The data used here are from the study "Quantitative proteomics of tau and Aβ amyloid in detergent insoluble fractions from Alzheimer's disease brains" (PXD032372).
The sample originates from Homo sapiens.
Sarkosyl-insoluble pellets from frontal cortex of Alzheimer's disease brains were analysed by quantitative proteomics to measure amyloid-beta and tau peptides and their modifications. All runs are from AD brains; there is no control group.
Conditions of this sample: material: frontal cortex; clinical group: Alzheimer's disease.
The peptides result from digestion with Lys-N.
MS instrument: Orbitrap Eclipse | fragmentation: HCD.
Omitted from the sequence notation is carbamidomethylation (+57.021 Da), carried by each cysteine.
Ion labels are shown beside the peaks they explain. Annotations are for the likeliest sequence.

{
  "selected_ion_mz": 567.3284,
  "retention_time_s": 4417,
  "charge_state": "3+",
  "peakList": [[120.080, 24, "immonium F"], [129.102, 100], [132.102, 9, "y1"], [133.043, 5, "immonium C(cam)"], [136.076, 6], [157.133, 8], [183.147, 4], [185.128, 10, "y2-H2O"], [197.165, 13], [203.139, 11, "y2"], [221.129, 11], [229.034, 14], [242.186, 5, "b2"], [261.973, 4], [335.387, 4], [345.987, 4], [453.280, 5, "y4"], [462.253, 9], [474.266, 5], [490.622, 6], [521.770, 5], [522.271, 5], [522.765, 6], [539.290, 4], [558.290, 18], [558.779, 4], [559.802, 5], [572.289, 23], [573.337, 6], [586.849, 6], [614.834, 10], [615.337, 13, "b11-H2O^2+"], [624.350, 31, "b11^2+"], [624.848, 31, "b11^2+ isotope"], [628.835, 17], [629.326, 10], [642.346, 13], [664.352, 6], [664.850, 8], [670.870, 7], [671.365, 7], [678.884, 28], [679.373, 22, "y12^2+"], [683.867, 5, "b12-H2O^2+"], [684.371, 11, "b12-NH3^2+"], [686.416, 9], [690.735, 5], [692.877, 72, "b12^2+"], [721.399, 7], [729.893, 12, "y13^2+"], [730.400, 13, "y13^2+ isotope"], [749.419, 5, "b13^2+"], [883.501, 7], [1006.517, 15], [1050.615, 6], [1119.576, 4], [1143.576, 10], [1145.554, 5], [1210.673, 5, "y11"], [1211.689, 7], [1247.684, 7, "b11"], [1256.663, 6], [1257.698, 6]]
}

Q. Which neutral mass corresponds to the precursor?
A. First m/z − 1.00728, then × 3: 1698.963 Da.

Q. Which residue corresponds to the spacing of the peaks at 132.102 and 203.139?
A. Difference 71.037, in line with alanine (A) (residue mass 71.037).

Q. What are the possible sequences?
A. KITFCTGIRVAHLAL (prob. 99%)
Probable second peptide in the scan: KTDPSILGGM(ox)IVRIGE, 3+, precursor 567.98. Ions: y4 = 474.266; y5 = 573.337; b6 = 642.346; y6 = 686.416